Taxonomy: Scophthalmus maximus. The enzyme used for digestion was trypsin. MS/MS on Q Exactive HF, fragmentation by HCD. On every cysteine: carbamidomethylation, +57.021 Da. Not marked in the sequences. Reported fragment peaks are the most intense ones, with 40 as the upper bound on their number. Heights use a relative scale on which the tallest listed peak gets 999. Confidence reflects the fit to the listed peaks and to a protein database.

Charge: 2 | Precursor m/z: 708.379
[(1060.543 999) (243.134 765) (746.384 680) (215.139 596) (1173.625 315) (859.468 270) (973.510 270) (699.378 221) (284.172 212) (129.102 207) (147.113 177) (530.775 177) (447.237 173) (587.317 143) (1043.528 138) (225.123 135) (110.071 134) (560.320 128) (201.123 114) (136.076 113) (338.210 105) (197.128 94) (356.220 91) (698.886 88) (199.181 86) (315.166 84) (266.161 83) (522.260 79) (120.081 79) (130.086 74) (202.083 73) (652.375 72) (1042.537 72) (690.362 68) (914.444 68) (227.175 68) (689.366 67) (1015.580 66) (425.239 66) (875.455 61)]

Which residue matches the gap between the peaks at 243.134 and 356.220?
The step is 113.086; leucine or isoleucine (L/I) has residue mass 113.084 and matches it.

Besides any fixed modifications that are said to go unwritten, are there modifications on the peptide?
None.

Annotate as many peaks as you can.
y1 +K = 147.113, y2 +H = 284.172, y3 +Y = 447.237, y4 +I = 560.320, y5 +E = 689.366, y6 +G = 746.384, y7 +L = 859.468, y8 +N = 973.510, y9 +S = 1060.543, y9^2+ = 530.775, y10 +I = 1173.625, y10^2+ = 587.317, b2 +EL = 243.134, b3 +I = 356.220, y1-H2O = 129.102, y1-NH3 = 130.086, y2-H2O = 266.161, y9-H2O = 1042.537, y9-NH3^2+ = 522.260, b2-H2O = 225.123, b3-H2O = 338.210, b4-H2O = 425.239, a2 = 215.139, precursor-H2O^2+ = 699.378, int(LI-CO) = 199.181, int(IS) = 201.123, int(SN) = 202.083, int(LI) = 227.175, int(ISN) = 315.166, imm H = 110.071, imm Y = 136.076

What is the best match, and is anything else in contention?
* ELISNLGEIYHK, 0.99

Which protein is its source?
EH domain-containing protein 1 (ehd1a, A0A8D3EA48), residues 329 to 340; it is shared, with other genes numbering 2.

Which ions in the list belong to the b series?
b2 and b3.

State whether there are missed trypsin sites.
The peptide contains none.

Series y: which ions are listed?
y1, y2, y3, y4, y5, y6, y7, y8, y9 and y10.